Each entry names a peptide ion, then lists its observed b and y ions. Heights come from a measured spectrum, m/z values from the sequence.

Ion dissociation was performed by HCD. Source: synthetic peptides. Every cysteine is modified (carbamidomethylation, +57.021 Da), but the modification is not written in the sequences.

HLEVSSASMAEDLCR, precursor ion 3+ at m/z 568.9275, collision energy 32
[175.12 14] = y1
[251.15 16] = b2
[283.65 2] = b5++
[327.17 2] = b6++
[335.15 14] = y2
[362.68 3] = b7++
[380.19 9] = b3
[406.20 9] = b8++
[447.69 3] = y7++
[448.23 37] = y3
[479.26 14] = b4
[563.26 53] = y4
[566.29 11] = b5
[629.27 2] = b12++
[653.33 14] = b6
[692.30 76] = y5
[724.36 24] = b7
[763.34 100] = y6
[811.39 44] = b8
[894.38 23] = y7
[942.43 4] = b9
[981.41 16] = y8
[1013.47 2] = b10

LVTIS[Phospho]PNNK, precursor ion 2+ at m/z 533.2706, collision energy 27
[147.11 11] = y1
[213.16 49] = b2
[261.16 4] = y2
[314.21 12] = b3
[376.67 3] = y6++
[427.19 17] = y7++
[472.25 20] = y4
[476.73 4] = y8++
[639.25 22] = y5
[752.33 11] = y6
[853.38 100] = y7
[952.45 9] = y8

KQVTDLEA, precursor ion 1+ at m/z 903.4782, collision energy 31
[257.16 29] = b2
[356.23 96] = b3
[457.28 42] = b4
[548.26 6] = y5
[572.30 100] = b5
[647.32 14] = y6
[685.39 84] = b6
[814.43 84] = b7

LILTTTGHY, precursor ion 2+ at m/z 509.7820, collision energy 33
[182.08 5] = y1
[227.18 64] = b2
[319.14 40] = y2
[340.26 4] = b3
[376.16 23] = y3
[477.21 23] = y4
[578.26 36] = y5
[679.30 54] = y6
[792.39 100] = y7
[905.47 7] = y8

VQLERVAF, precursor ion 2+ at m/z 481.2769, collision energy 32
[166.09 16] = y1
[228.13 23] = b2
[237.12 3] = y2
[313.68 3] = b5++
[431.74 1] = y7++
[492.29 7] = y4
[621.34 20] = y5
[626.36 5] = b5
[725.43 3] = b6
[734.42 100] = y6
[796.47 3] = b7
[862.48 17] = y7

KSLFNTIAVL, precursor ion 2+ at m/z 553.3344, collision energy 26
[132.10 27] = y1
[231.17 26] = y2
[302.21 2] = y3
[329.22 1] = b3
[346.19 4] = b6++
[402.73 8] = b7++
[438.25 20] = b8++
[476.29 3] = b4
[487.79 4] = b9++
[691.38 13] = b6
[804.46 26] = b7
[875.50 100] = b8
[974.57 46] = b9

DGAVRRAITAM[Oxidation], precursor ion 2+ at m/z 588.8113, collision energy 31
[166.05 9] = y1
[173.06 1] = b2
[237.09 6] = y2
[244.09 2] = b3
[338.14 5] = y3
[420.25 1] = b8++
[470.77 3] = b9++
[506.29 9] = b10++
[531.30 100] = y10++
[678.36 1] = y6

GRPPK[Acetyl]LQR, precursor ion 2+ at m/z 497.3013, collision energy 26
[175.12 17] = y1
[214.13 58] = b2
[346.22 1] = b6++
[390.74 45] = y6++
[410.25 2] = b7++
[578.34 5] = b5
[683.42 5] = y5
[691.42 5] = b6
[780.47 100] = y6
[819.48 18] = b7

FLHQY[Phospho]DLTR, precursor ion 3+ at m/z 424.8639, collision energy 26
[175.12 10] = y1
[261.16 3] = b2
[263.64 2] = b4++
[276.17 32] = y2
[385.16 7] = b5++
[389.25 30] = y3
[398.22 12] = b3
[438.19 4] = y6++
[442.67 10] = b6++
[504.28 24] = y4
[506.72 100] = y7++
[526.28 9] = b4
[563.26 83] = y8++
[747.31 16] = y5
[769.31 3] = b5
[875.37 22] = y6
[884.33 11] = b6

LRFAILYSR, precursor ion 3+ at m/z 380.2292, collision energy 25
[175.12 9] = y1
[213.11 4] = y3++
[244.65 3] = b4++
[262.15 23] = y2
[269.65 7] = y4++
[270.19 3] = b2
[301.19 1] = b5++
[417.26 6] = b3
[425.21 100] = y3
[488.30 60] = b4
[538.30 59] = y4
[601.38 75] = b5
[651.38 3] = y5
[714.47 9] = b6